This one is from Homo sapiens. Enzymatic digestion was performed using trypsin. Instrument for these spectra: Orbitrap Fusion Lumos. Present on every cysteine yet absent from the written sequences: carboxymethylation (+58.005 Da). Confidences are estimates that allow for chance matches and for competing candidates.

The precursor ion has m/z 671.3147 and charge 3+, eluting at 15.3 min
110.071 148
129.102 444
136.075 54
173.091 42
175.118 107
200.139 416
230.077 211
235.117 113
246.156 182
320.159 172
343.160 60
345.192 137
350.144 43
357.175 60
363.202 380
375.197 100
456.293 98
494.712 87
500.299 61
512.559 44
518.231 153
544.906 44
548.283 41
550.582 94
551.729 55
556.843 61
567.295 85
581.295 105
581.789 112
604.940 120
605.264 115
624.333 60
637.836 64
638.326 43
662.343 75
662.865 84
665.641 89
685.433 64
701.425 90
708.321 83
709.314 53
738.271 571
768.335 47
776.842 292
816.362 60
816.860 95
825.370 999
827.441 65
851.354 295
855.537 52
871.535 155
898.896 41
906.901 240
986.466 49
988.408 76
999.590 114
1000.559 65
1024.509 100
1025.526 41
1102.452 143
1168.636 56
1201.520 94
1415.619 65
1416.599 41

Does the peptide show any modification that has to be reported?
None to report.

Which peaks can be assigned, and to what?
175.12 [y1 +R], 246.16 [y2 +A], 375.20 [y3 +E], 738.27 [y6 +SCD], 851.35 [y7 +L], 988.41 [y8 +H], 494.71 [y8^2+], 1102.45 [y9 +N], 551.73 [y9^2+], 1201.52 [y10 +V], 1415.62 [y12 +DV], 708.32 [y12^2+], 776.84 [y13^2+ +H], 825.37 [y14^2+ +P], 550.58 [y14^3+], 906.90 [y15^2+ +Y], 604.94 [y15^3+], 200.14 [b2 +AK], 363.20 [b3 +Y], 1024.51 [b9], 581.30 [b10^2+ +H], 637.84 [b11^2+ +L], 768.34 [y13-NH3^2+], 816.36 [y14-H2O^2+], 816.86 [y14-NH3^2+], 345.19 [b3-H2O], 665.64 [precursor-NH3^3+], 235.12 [int. PH], 350.14 [int. PHD], 548.28 [int. PHDVV], 110.07 [imm H], 136.08 [imm Y]

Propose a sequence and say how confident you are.
AKYPHDVVNHLSCDEAR
How sure: 0.99
Not ruled out: nothing close